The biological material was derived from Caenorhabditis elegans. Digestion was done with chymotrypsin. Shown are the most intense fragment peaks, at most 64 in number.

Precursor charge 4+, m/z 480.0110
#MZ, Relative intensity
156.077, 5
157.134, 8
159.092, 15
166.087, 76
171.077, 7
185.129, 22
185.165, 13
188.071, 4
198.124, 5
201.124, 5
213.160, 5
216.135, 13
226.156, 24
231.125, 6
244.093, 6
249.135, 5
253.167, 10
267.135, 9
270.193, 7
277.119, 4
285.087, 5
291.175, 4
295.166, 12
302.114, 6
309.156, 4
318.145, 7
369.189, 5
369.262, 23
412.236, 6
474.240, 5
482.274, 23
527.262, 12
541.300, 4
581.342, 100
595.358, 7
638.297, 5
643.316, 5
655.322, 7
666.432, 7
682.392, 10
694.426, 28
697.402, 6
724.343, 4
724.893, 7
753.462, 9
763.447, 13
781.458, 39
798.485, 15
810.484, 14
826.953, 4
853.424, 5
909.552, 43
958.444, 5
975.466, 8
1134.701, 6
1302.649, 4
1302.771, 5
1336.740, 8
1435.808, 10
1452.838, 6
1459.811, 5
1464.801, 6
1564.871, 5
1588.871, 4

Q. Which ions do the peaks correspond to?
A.
| m/z | ion |
|---|---|
| 166.087 | y1+ +F |
| 267.135 | y2+ +T |
| 213.160 | b2+ +VL |
| 369.262 | b3+ +R |
| 581.342 | b5+ +PD |
| 291.175 | b5++ |
| 694.426 | b6+ +I |
| 781.458 | b7+ +S |
| 909.552 | b8+ +K |
| 1134.701 | b10+ +PK |
| 1435.808 | b12+ +WD |
| 763.447 | b7-H2O+ |
| 1302.771 | b11-H2O+ |
| 185.165 | a2+ |
| 666.432 | a6+ |
| 753.462 | a7+ |
| 198.124 | SK-H2O internal |
| 201.124 | IS internal |
| 216.135 | SK internal |
| 226.156 | KP internal |
| 244.093 | DQ internal |
| 270.193 | LR internal |
| 302.114 | WD internal |
| 369.189 | RPD internal |
| 412.236 | PKW internal |
| 482.274 | LRPD internal |
| 527.262 | PKWD internal |
| 541.300 | PDISK internal |
| 655.322 | PKWDQ internal |
| 159.092 | W immonium |

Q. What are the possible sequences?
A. VLRPDISKPKWDQSTF
Confidence: high, 99%
Alternatives: none found

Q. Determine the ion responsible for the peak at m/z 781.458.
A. m/z 781.458 is b7+: the first 7 residues (VLRPDIS), charge 1+.

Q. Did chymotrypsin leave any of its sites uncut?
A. The peptide has 2, after L2 and W11.

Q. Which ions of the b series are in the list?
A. b2, b3, b5, b6, b7, b8, b10 and b12.

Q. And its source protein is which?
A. Sidoreflexin (sfxn-1.5, Q22161), residues 9 to 24.